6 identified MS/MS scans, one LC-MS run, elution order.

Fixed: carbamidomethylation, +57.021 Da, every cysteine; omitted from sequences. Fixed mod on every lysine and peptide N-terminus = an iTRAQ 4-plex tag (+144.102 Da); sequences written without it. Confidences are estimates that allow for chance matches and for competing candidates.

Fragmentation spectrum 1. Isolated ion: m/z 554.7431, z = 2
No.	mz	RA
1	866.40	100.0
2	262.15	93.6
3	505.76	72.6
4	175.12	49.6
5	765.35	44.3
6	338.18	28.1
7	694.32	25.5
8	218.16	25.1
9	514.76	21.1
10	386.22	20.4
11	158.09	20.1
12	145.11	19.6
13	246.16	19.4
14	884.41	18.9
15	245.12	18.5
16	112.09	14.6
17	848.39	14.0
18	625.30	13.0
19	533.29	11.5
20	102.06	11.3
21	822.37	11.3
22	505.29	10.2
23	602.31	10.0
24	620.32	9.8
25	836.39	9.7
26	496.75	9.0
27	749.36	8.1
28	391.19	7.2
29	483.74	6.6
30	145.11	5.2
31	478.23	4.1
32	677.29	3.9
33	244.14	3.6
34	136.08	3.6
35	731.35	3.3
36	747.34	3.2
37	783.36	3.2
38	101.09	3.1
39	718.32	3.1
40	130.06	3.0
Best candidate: TAS[+79.9663]FSESR
ID confidence: very strong, 99%
Close rivals: n/a
Monoisotopic mass: 1107.4720 Da
Share of listed intensity explained: 66%
Protein match: ATP-citrate synthase (Acly, Q91V92)
Species: Mus musculus
Stretches of unproven order: A2-S3
Marked peaks: 262.15 y2, 505.76 precursor-H3PO4²⁺, 175.12 y1, 765.35 y7-H3PO4, 694.32 y6-H3PO4, 218.16 a1, 386.22 b3-H3PO4, 158.09 y1-NH3, 145.11 cleaved tag, 246.16 b1, 245.12 y2-NH3, 112.09 imm R-NH3, 625.30 y5, 533.29 b4-H3PO4, 102.06 imm E, 620.32 b5-H3PO4, 836.39 b7-H3PO4, 749.36 b6-H3PO4, 391.19 y3, 478.23 y4, 244.14 y2-H2O

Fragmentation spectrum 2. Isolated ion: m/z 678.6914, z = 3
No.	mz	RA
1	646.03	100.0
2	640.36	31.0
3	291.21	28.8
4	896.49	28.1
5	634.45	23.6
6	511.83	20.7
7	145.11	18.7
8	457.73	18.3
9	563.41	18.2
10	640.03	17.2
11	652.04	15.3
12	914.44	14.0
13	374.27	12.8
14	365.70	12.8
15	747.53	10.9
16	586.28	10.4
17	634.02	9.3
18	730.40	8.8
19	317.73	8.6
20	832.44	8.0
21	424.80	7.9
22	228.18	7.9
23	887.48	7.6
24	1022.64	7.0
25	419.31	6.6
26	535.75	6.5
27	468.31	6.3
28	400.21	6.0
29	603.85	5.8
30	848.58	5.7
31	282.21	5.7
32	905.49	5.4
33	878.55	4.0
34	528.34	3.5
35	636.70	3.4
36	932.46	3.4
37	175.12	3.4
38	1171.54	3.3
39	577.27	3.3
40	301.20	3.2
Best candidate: LNRSDS[+79.9663]DSSTLAKK
ID confidence: very strong, 99%
Close rivals: n/a
Monoisotopic mass: 2033.0520 Da
Share of listed intensity explained: 66%
Protein match: Protein WWC2 (Wwc2, Q6NXJ0)
Species: Mus musculus
Stretches of unproven order: L1-R3, S4-D5, S6-D7
Marked peaks: 646.03 precursor-H3PO4³⁺, 291.21 y1, 634.45 y3, 511.83 y7²⁺, 145.11 cleaved tag, 457.73 b7-H3PO4²⁺, 563.41 y2, 914.44 b7-H3PO4, 374.27 y4²⁺, 365.70 b5²⁺, 747.53 y4, 730.40 b5, 317.73 y3²⁺, 424.80 y5²⁺, 1022.64 y7, 468.31 y6²⁺, 400.21 b6-H3PO4²⁺, 603.85 y9-H3PO4²⁺, 848.58 y5, 282.21 y2²⁺, 528.34 b3

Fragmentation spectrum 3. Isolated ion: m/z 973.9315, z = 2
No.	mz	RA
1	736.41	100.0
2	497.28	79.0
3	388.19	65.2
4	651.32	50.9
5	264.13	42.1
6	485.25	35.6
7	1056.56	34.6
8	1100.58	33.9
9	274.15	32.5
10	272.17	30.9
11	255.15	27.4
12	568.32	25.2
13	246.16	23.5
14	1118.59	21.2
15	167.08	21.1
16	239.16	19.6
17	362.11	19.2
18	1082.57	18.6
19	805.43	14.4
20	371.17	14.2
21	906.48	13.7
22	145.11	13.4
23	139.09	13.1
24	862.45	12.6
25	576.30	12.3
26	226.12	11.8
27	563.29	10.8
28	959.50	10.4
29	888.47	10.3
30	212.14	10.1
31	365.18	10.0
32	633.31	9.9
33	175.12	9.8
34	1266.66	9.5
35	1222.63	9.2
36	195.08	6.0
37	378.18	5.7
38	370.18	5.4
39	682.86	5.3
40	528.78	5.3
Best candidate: ENPPS[+79.9663]PPTS[+79.9663]PAAPQPR
ID confidence: very strong, 98%
Close rivals: n/a
Monoisotopic mass: 1945.8458 Da
Share of listed intensity explained: 67%
Protein match: Swi5-dependent recombination DNA repair protein 1 homolog (Sfr1, Q8BP27)
Species: Mus musculus
Stretches of unproven order: P4-S9, P10-A11, P13-Q14
Marked peaks: 736.41 y7, 497.28 y4, 388.19 b2, 651.32 b5-H3PO4, 485.25 b3, 1100.58 y11-H3PO4, 274.15 b1, 272.17 y2, 255.15 y2-NH3, 568.32 y5, 246.16 a1, 362.11 int(PPS[+79.9663]), 805.43 y8-H3PO4, 371.17 b2-NH3, 906.48 y9-H3PO4, 145.11 cleaved tag, 226.12 int(PQ), 175.12 y1, 370.18 b2-H2O

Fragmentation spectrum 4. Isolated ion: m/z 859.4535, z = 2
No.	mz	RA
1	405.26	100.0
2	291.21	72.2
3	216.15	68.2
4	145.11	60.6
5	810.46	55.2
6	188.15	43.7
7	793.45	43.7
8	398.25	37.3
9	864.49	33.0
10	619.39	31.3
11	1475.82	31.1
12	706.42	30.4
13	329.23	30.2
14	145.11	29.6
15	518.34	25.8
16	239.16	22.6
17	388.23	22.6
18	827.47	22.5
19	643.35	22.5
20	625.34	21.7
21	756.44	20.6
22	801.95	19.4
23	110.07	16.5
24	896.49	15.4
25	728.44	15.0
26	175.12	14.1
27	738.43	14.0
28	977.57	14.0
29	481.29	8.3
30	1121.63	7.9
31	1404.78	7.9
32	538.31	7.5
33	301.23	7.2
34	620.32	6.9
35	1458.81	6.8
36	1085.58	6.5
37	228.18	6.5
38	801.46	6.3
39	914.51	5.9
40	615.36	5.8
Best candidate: AIS[+79.9663]TGSLASSTINK
ID confidence: strong, 95%
Close rivals: n/a
Monoisotopic mass: 1716.8903 Da
Share of listed intensity explained: 75%
Protein match: Tyrosine-protein phosphatase non-receptor type 13 (Ptpn13, Q64512)
Species: Mus musculus
Stretches of unproven order: S3-T4, G5-S6
Marked peaks: 405.26 y2, 291.21 y1, 216.15 b1, 145.11 cleaved tag, 810.46 precursor-H3PO4²⁺, 188.15 a1, 793.45 y6, 398.25 b3-H3PO4, 864.49 y7, 619.39 y4, 706.42 y5, 329.23 b2, 518.34 y3, 388.23 y2-NH3, 827.47 b8-H3PO4, 643.35 b6-H3PO4, 756.44 b7-H3PO4, 977.57 y8, 1121.63 y10, 1404.78 y13-H3PO4, 301.23 a2, 914.51 b9-H3PO4

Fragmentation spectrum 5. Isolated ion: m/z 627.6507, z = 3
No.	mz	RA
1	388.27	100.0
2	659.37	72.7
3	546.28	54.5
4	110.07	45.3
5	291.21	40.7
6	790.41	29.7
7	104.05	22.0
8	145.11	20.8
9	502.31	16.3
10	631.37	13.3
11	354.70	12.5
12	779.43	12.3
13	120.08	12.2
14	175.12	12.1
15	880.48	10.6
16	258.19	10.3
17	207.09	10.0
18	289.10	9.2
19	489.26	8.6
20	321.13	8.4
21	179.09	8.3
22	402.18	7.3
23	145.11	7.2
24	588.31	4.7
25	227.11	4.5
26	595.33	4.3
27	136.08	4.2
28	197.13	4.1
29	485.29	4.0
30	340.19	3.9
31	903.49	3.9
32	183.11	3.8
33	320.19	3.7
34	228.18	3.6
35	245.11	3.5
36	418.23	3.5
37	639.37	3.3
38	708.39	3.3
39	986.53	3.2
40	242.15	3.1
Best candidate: LCAGIMITAS[+79.9663]HNPK
ID confidence: very strong, 98%
Close rivals: n/a
Monoisotopic mass: 1879.9293 Da
Share of listed intensity explained: 84%
Protein match: Phosphopentomutase (Pgm2, Q7TSV4)
Species: Mus musculus
Stretches of unproven order: T8-S10
Marked peaks: 388.27 y2, 659.37 b5, 546.28 b4, 110.07 imm H, 291.21 y1, 790.41 b6, 104.05 imm M, 145.11 cleaved tag, 502.31 y3, 631.37 a5, 354.70 y5-H3PO4²⁺, 779.43 y6-H3PO4, 880.48 y7-H3PO4, 258.19 b1, 289.10 int(CAG), 489.26 b3, 402.18 int(CAGI), 485.29 y3-NH3, 903.49 b7, 320.19 y4²⁺, 418.23 b2, 639.37 y4, 708.39 y5-H3PO4, 986.53 b8-H2O, 242.15 int(AGI)

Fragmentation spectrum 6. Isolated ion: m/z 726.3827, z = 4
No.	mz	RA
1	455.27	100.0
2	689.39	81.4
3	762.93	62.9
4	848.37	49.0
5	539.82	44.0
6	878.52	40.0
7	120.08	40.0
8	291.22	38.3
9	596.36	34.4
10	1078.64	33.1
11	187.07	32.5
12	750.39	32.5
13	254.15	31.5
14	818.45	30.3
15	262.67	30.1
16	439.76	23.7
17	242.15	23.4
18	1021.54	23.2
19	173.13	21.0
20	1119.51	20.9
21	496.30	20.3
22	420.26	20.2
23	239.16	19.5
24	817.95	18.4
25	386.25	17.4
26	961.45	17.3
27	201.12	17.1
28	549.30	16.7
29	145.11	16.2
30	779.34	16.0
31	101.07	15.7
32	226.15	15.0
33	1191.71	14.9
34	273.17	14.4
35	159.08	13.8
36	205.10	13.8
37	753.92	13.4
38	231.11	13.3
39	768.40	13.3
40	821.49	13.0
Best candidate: QLS[+79.9663]PESLGTLQFGELSLGKEEK
ID confidence: very strong, 99%
Close rivals: n/a
Monoisotopic mass: 2901.5102 Da
Share of listed intensity explained: 85%
Protein match: Microtubule-associated protein 1A (Map1a, Q9QYR6)
Species: Mus musculus
Stretches of unproven order: S3-E5, S6-Q11, G13-E14
Marked peaks: 455.27 b3-H3PO4, 689.39 y10²⁺, 762.93 y11²⁺, 848.37 b6-H2O, 539.82 y7²⁺, 878.52 y5, 120.08 imm F, 291.22 y1, 596.36 y8²⁺, 1078.64 y7, 187.07 int(GE), 818.45 y12-NH3²⁺, 439.76 y5²⁺, 242.15 int(LQ), 173.13 int(SL-CO), 1119.51 b9-H2O, 496.30 y6²⁺, 420.26 y2, 817.95 y12-H2O²⁺, 386.25 b2, 961.45 b7-H2O, 201.12 int(SL), 549.30 y3, 145.11 cleaved tag, 779.34 b5, 101.07 imm Q, 1191.71 y8, 273.17 b1, 159.08 int(GT), 205.10 int(FG), 753.92 y11-H2O²⁺, 768.40 b6-H3PO4, 821.49 y4

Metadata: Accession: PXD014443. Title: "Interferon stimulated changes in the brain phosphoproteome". Species: Mus musculus. Urea/thiourea lysis, reduction/alkylation, trypsin digestion, 4-plex iTRAQ labelling, phosphopeptide enrichment into single, multi and non-phosphorylated pools, offline HILIC fractionation (10 fractions), DDA on Q Exactive Plus. Recorded for this sample: material: primary astrocytes; extract: singly phosphorylated peptides; fraction: 2. The digesting enzyme was trypsin.